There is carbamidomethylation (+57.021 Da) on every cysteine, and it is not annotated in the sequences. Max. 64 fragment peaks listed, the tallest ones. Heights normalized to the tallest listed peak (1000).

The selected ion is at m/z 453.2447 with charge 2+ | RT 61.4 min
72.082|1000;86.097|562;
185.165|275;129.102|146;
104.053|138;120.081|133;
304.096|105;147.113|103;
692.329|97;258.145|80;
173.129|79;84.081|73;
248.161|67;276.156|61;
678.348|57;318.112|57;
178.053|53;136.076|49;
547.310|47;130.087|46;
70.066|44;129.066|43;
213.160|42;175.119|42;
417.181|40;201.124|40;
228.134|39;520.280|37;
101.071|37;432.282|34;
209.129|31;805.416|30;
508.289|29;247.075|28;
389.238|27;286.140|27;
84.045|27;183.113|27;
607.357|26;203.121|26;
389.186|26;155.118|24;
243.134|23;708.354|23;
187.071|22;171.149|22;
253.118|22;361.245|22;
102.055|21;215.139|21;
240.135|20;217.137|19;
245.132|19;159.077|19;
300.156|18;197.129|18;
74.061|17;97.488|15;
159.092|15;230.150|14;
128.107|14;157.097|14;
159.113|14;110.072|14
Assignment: AGVMDALTK
Est. probability: 99%
Modifications: none; Bond coverage: 7 of 8; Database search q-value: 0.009; Measured neutral mass: 904.475 Da
Assignments:
72.082|1000 <imm. V>;86.097|562 <imm. L/I>;
185.165|275 <n/a>;129.102|146 <y1-H2O>;
104.053|138 <imm. M>;120.081|133 <n/a>;
304.096|105 <n/a>;147.113|103 <y1>;
692.329|97 <n/a>;258.145|80 <n/a>;
173.129|79 <n/a>;84.081|73 <imm. K-NH3>;
248.161|67 <y2>;276.156|61 <n/a>;
678.348|57 <y6>;318.112|57 <int. MDA>;
178.053|53 <n/a>;136.076|49 <n/a>;
547.310|47 <y5>;130.087|46 <y1-NH3>;
70.066|44 <n/a>;129.066|43 <b2>;
213.160|42 <n/a>;175.119|42 <n/a>;
417.181|40 <int. VMDA>;201.124|40 <n/a>;
228.134|39 <b3>;520.280|37 <n/a>;
101.071|37 <a2>;432.282|34 <y4>;
209.129|31 <n/a>;805.416|30 <n/a>;
508.289|29 <n/a>;247.075|28 <int. MD>;
389.238|27 <n/a>;286.140|27 <n/a>;
84.045|27 <n/a>;183.113|27 <n/a>;
607.357|26 <n/a>;203.121|26 <n/a>;
389.186|26 <n/a>;155.118|24 <n/a>;
243.134|23 <n/a>;708.354|23 <n/a>;
187.071|22 <int. DA>;171.149|22 <n/a>;
253.118|22 <n/a>;361.245|22 <y3>;
102.055|21 <n/a>;215.139|21 <int. LT>;
240.135|20 <n/a>;217.137|19 <n/a>;
245.132|19 <n/a>;159.077|19 <int. DA-CO>;
300.156|18 <int. DAL>;197.129|18 <int. LT-H2O>;
74.061|17 <imm. T>;97.488|15 <n/a>;
159.092|15 <n/a>;230.150|14 <y2-H2O>;
128.107|14 <n/a>;157.097|14 <int. GV>;
159.113|14 <n/a>;110.072|14 <n/a>

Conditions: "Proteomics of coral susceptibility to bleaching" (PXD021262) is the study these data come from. The sample was digested using trypsin. Acquisition: HCD on Q Exactive.